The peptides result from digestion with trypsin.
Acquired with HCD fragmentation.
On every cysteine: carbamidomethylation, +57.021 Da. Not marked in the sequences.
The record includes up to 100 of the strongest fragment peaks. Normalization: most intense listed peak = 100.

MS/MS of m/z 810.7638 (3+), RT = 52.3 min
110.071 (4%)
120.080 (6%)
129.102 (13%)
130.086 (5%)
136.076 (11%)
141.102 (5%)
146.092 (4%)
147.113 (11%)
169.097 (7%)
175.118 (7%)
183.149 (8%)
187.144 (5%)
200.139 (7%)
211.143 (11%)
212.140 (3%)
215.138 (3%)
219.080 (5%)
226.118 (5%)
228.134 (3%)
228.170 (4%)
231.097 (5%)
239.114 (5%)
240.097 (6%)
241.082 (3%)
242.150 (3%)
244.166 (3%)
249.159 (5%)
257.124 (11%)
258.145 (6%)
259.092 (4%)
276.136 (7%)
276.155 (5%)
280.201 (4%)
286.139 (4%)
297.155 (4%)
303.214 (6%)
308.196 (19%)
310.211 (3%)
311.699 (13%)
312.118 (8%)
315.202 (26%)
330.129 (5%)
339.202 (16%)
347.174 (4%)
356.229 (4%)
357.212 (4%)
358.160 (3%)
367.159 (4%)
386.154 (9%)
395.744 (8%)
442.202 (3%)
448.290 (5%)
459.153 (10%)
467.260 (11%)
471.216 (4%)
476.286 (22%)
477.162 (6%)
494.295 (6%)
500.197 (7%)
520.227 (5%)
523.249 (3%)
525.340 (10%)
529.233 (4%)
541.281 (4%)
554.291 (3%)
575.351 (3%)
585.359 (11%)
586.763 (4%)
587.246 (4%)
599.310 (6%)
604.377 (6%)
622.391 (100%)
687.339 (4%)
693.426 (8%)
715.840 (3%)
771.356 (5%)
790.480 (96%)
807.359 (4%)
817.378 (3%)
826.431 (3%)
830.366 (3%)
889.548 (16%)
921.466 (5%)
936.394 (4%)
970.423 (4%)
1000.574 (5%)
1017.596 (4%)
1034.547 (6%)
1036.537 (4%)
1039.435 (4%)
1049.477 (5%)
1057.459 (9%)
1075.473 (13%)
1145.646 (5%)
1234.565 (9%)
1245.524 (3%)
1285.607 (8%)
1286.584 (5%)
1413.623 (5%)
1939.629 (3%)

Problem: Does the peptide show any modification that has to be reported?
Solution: Yes. Mods: oxidation on M4.

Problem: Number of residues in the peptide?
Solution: Length: 24 residues.

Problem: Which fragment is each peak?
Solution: y_1 +K = 147.11, y_3 +PA = 315.20, y_5 +PL = 525.34, y_6 +P = 622.39, y_6^2+ = 311.70, y_7 +A = 693.43, y_8 +P = 790.48, y_8^2+ = 395.74, y_9 +V = 889.55, b_2 +EE = 259.09, b_3 +A = 330.13, b_4 +M(+15.99) = 477.16, b_8 = 830.37, b_11 +ASS = 1075.47, b_12^2+ +P = 586.76, b_13 +L = 1285.61, y_1-H2O = 129.10, y_1-NH3 = 130.09, y_2-H2O = 200.14, y_10-NH3 = 1000.57, b_2-H2O = 241.08, b_3-H2O = 312.12, b_4-H2O = 459.15, b_5-H2O = 587.25, b_9-H2O^2+ = 442.20, b_10-H2O = 970.42, b_11-H2O = 1057.46, b_11-H2O^2+ = 529.23, a_2 = 231.10, internal-PA-CO = 141.10, internal-PA = 169.10, internal-PL-CO = 183.15, internal-PL = 211.14, internal-AM(+15.99) = 219.08, internal-PGA = 226.12, internal-QV = 228.13, internal-LQ = 242.15, internal-QQ = 257.12, internal-M(+15.99)K = 276.14, internal-PGAA = 297.16, internal-PPL = 308.20, internal-PLQ = 339.20, internal-AM(+15.99)K = 347.17, internal-PLQQ = 467.26, internal-PGAASS = 471.22, internal-PAPPL = 476.29

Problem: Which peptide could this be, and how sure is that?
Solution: EEAM(+15.99)KPGAASSPLQQVPAPPLPAK
Estimated confidence: 0.99
Competing matches: none

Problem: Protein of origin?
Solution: Ras and Rab interactor 3 (RIN3, Q8TB24), residues 356 to 379.

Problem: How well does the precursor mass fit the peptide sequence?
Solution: The theoretical m/z is 810.7614, which gives an error of +2.9 ppm.

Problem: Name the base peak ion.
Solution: The annotation at m/z 622.391 is y_6, which stands for the last 6 residues (PPLPAK), charge 1+.